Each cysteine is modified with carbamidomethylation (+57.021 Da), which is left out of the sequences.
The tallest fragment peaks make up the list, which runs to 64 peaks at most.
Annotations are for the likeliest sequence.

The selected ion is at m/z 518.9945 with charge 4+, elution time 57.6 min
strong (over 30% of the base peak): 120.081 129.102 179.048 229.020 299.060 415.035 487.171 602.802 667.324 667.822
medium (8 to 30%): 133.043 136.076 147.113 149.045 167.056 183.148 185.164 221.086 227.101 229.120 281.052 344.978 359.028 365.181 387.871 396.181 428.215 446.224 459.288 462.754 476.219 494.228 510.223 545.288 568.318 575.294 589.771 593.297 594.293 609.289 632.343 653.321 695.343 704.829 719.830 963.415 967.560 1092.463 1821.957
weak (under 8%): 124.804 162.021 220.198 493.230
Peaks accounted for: 129.10 -> y1-H2O | 136.08 -> immonium Y | 147.11 -> y1 | 476.22 -> y4-H2O | 494.23 -> y4 | 545.29 -> b9(2+) | 593.30 -> y5 | 594.29 -> b10-NH3(2+) | 602.80 -> b10(2+) | 667.32 -> b11(2+) | 667.82 -> b11(2+)+i
Sequence: KLAEQAERYDEM(ox)VESMK
Match confidence: high, 90%
Chemical formula: C86H141N23O32S2
Intensity explained: 36%
Cleavages seen: 6 of 16
From protein: 14-3-3 protein epsilon (YWHAE, P62258)
Protein positions: 12-28

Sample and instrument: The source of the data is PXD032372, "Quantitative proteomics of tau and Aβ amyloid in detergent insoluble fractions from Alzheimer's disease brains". Source organism: Homo sapiens. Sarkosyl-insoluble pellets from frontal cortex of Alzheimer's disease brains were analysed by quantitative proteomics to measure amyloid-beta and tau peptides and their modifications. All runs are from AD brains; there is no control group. Recorded for this sample: material: frontal cortex; clinical group: Alzheimer's disease. The digesting enzyme was Lys-N. Run on Orbitrap Eclipse, fragmented with HCD.